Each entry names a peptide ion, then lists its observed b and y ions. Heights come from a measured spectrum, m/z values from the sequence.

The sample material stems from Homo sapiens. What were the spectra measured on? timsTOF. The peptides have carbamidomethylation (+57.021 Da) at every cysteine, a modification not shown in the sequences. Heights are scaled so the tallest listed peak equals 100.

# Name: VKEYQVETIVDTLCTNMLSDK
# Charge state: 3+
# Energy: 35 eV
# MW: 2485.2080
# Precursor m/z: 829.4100
228.171	58% = b2
349.172	40% = y3
462.256	59% = y4
484.712	65% = y8(2+)
489.251	68% = b8(2+)
520.277	27% = b4
541.254	49% = y9(2+)
593.296	68% = y5
648.335	27% = b5
652.840	47% = b11(2+)
698.826	53% = y12(2+)
703.364	100% = b12(2+)
707.339	42% = y6
747.404	6% = b6
759.906	27% = b13(2+)
808.387	6% = y7
839.921	46% = b14(2+)
876.446	29% = b7
968.418	65% = y8
977.494	35% = b8
1081.502	46% = y9
1090.578	53% = b9
1182.549	32% = y10
1297.576	44% = y11
1396.645	55% = y12

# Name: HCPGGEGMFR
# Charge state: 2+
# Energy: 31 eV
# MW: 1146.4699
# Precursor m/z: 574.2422
298.097	51% = b2
322.187	23% = y2
510.249	26% = y4
696.313	15% = y6
753.335	13% = y7
850.388	100% = y8
1010.418	37% = y9

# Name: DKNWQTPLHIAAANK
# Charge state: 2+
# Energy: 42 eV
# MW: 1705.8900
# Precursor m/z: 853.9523
332.193	48% = y3
403.230	64% = y4
544.251	71% = b4
587.351	100% = y6
672.310	56% = b5
724.410	89% = y7
773.358	69% = b6
934.547	73% = y9
1035.595	46% = y10

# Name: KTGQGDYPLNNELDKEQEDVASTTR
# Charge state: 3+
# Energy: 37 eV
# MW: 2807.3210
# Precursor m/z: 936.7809
464.246	78% = y4
632.312	19% = y11(2+)
634.352	56% = y6
901.931	100% = b16(2+)
1006.480	49% = y9
1030.482	57% = b18(2+)
1111.532	51% = y19(2+)
1261.586	59% = y22(2+)
1317.607	48% = b12
1317.612	8% = b24(2+)

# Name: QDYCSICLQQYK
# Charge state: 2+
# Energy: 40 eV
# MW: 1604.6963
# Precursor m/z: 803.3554
310.176	61% = y2
407.156	65% = b3
566.293	84% = y4
567.187	65% = b4
654.219	44% = b5
679.377	18% = y5
839.408	100% = y6
952.492	58% = y7
1039.524	67% = y8
1199.555	29% = y9
1362.618	52% = y10
1459.598	46% = b11

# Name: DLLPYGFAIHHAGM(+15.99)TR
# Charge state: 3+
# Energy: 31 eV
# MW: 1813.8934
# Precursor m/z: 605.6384
229.118	25% = b2
342.202	25% = b3
413.193	30% = y7(2+)
480.223	24% = y4
505.253	38% = y9(2+)
551.261	37% = y5
578.788	30% = y10(2+)
607.298	31% = y11(2+)
688.320	30% = y6
688.830	44% = y12(2+)
696.857	23% = b13(2+)
737.356	100% = y13(2+)
793.898	9% = y14(2+)
825.378	35% = y7
938.463	21% = y8
1009.500	20% = y9
1213.589	11% = y11

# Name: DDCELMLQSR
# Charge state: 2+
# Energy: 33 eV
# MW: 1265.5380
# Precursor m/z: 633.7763
390.210	52% = y3
391.092	41% = b3
503.294	100% = y4
520.134	41% = b4
633.218	36% = b5
634.334	100% = y5
747.418	60% = y6
764.259	48% = b6
876.461	56% = y7
877.343	29% = b7
1036.491	78% = y8

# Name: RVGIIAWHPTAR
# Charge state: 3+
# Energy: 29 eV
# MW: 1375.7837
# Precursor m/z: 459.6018
313.198	16% = b3
347.204	6% = y3
426.282	20% = b4
444.257	100% = y4
539.366	14% = b5
581.315	23% = y5
610.404	52% = b6
767.395	10% = y6
796.483	19% = b7
838.432	10% = y7
933.542	10% = b8
1220.690	9% = y11

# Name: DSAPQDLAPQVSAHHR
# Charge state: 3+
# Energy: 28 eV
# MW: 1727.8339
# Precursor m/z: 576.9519
466.246	100% = y8(2+)
501.765	72% = y9(2+)
520.274	51% = y4
558.307	88% = y10(2+)
607.306	62% = y5
615.821	43% = y11(2+)
728.376	89% = y13(2+)
763.895	34% = y14(2+)
798.363	74% = b8
834.433	79% = y7
931.486	50% = y8
1002.523	67% = y9
1115.607	21% = y10